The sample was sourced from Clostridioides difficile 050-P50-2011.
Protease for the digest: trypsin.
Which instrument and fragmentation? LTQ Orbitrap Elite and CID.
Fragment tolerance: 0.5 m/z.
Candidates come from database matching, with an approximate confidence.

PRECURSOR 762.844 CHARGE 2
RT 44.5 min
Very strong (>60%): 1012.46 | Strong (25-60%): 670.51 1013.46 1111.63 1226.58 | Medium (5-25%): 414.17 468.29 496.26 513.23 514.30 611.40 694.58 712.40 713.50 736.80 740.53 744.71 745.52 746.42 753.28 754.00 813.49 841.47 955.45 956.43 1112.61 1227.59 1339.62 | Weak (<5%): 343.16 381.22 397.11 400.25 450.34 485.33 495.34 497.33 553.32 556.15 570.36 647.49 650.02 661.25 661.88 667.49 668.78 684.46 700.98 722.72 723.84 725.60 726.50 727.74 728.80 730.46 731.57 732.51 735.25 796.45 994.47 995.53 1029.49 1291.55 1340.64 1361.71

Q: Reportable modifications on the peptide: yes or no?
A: None.

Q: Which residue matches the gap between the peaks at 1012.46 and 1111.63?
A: Gap of 99.17 observed, consistent with residue mass 99.07 for valine (V).

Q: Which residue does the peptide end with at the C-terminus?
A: Lysine (K).

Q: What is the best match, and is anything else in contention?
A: ANLDVGNETDDFSK [confident, 99%]

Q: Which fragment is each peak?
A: 1012.46 = y9+, 1013.46 = y9+ 13C, 670.51 = y12++, 1111.63 = y10+, 1226.58 = y11+, 712.40 = y6+, 496.26 = y4+ or b5-NH3+, 513.23 = b5+, 955.45 = y8+, 1112.61 = y10+ 13C, 1227.59 = y11+ 13C, 841.47 = y7+, 754.00 = prec-H2O++, 1339.62 = y12+, 414.17 = b4+, 611.40 = y5+, 956.43 = y8+ 13C, 713.50 = y6+ 13C, 514.30 = b5+ 13C, 813.49 = b8+, 995.53 = y9-NH3+, 796.45 = b8-NH3+, 994.47 = y9-H2O+, 1029.49 = b10+, 684.46 = b7+, 485.33 = a5+, 570.36 = b6+, 381.22 = y3+, 1291.55 = b12+, 553.32 = b6-NH3+, 495.34 = b5-H2O+, 1340.64 = y12+ 13C

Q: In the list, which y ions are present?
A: y3, y5, y6, y7, y8, y9, y10, y11 and y12.

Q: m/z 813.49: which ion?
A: The m/z 813.49 peak is b8+, meaning the first 8 residues (ANLDVGNE), charge 1+.

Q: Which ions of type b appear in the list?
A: b4, b5, b6, b7, b8, b10 and b12.